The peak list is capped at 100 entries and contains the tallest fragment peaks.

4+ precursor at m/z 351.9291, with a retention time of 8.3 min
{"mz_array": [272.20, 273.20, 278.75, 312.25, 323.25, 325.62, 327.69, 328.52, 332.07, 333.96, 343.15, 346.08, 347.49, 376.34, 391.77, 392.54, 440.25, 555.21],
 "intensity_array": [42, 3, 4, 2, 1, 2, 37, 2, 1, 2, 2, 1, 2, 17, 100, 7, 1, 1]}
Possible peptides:
1. [TMT6plex]-SRT[Phospho]PVQDHR (0.65)
2. [TMT6plex]-S[Phospho]RTPVQDHR (0.35)
These differ only in where the modification sits.
Protein: Microtubule-associated protein 1B (Map1b, P14873) | Protein positions: 1627-1635
Fragment ions, assuming the first: 312.25 = y2, 376.34 = b4²⁺ or y6²⁺

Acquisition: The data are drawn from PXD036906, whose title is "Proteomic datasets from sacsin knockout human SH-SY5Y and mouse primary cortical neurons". The sample was sourced from Mus musculus. The proteins had been digested by trypsin. Fragmentation was carried out by CID. MS2 resolution: low (0.5 m/z tolerance).